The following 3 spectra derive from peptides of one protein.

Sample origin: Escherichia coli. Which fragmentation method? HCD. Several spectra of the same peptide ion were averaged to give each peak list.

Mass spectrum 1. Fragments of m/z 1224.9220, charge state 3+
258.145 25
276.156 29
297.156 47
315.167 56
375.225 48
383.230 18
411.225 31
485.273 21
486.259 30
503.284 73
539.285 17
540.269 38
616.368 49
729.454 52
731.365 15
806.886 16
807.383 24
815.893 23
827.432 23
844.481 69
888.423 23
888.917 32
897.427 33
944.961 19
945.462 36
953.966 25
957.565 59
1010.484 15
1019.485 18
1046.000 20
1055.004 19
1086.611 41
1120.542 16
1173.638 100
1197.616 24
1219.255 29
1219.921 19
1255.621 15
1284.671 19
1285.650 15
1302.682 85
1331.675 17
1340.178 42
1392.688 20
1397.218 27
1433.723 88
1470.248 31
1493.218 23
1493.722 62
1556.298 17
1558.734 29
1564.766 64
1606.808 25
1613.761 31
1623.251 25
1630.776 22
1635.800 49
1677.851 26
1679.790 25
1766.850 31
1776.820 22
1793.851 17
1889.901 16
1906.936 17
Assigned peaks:
276.156 → y2 +EK
375.225 → y3 +V
503.284 → y4 +Q
616.368 → y5 +L
729.454 → y6 +L
844.481 → y7 +D
957.565 → y8 +I
1086.611 → y9 +E
1173.638 → y10 +S
1302.682 → y11 +E
1433.723 → y12 +M
1564.766 → y13 +M
1635.800 → y14 +A
1766.850 → y15 +M
1493.218 → y25²⁺
1558.734 → y26²⁺ +M
1623.251 → y27²⁺ +E
1679.790 → y28²⁺ +L
315.167 → b3 +QSV
1630.776 → b14
815.893 → b14²⁺
1793.851 → b15 +Y
897.427 → b15²⁺
1906.936 → b16 +L
953.966 → b16²⁺
1019.485 → b17²⁺ +M
1055.004 → b18²⁺ +A
258.145 → y2-H2O
485.273 → y4-H2O
486.259 → y4-NH3
1284.671 → y11-H2O
297.156 → b3-H2O
411.225 → b4-NH3
539.285 → b5-H2O
540.269 → b5-NH3
1613.761 → b14-NH3
806.886 → b14-H2O²⁺
807.383 → b14-NH3²⁺
1776.820 → b15-NH3
888.423 → b15-H2O²⁺
888.917 → b15-NH3²⁺
1889.901 → b16-NH3
944.961 → b16-H2O²⁺
945.462 → b16-NH3²⁺
1010.484 → b17-H2O²⁺
1046.000 → b18-H2O²⁺
1219.255 → precursor-NH3³⁺
1493.722 → y25²⁺ 13C
Shortlist:
#1 QSVLEMSDVNERLEYLMAMMESEIDLLQVEK - 99%

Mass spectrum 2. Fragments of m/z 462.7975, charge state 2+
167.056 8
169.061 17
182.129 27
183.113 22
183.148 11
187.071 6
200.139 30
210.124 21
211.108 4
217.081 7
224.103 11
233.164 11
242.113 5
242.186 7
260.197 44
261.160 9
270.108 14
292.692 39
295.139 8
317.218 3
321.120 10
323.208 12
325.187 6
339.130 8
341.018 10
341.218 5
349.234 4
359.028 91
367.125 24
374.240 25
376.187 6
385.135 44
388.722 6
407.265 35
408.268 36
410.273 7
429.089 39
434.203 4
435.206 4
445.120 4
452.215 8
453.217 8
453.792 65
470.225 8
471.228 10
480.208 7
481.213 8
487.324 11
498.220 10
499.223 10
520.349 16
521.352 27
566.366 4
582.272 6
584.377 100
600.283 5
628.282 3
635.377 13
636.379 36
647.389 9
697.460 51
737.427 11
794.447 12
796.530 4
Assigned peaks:
260.197 → y2 +LK
317.218 → y3 +G
374.240 → y4 +G
487.324 → y5 +I
584.377 → y6 +P
292.692 → y6²⁺
697.460 → y7 +L
349.234 → y7²⁺
796.530 → y8 +V
341.218 → b3 +QVL
242.186 → y2-H2O
210.124 → b2-H2O
211.108 → b2-NH3
323.208 → b3-H2O
647.389 → b7-H2O
200.139 → a2
453.792 → precursor-H2O²⁺
325.187 → int PIGG
Shortlist:
#1 QVLPIGGLK - 99%

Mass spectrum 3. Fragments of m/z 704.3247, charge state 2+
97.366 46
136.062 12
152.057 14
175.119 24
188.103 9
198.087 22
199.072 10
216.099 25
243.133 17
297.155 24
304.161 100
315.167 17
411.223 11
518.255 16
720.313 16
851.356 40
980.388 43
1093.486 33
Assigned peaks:
175.119 → y1 +R
304.161 → y2 +E
518.255 → y4 +VN(deam)
720.313 → y6 +SD
851.356 → y7 +M
980.388 → y8 +E
1093.486 → y9 +L
216.099 → b2 +QS
315.167 → b3 +V
198.087 → b2-H2O
199.072 → b2-NH3
297.155 → b3-H2O
411.223 → b4-NH3
188.103 → a2
243.133 → int LE
Shortlist:
#1 QSVLEMSDVN(deam)ER - 99%

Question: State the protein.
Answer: Lon protease (lon, P0A9M0).

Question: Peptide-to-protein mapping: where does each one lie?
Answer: QSVLEMSDVNER (181-192), QSVLEMSDVNERLEYLMAMMESEIDLLQVEK (181-211), QVLPIGGLK (712-720).

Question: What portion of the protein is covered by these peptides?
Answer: The coverage comes to 40 of 784 residues, or 5%.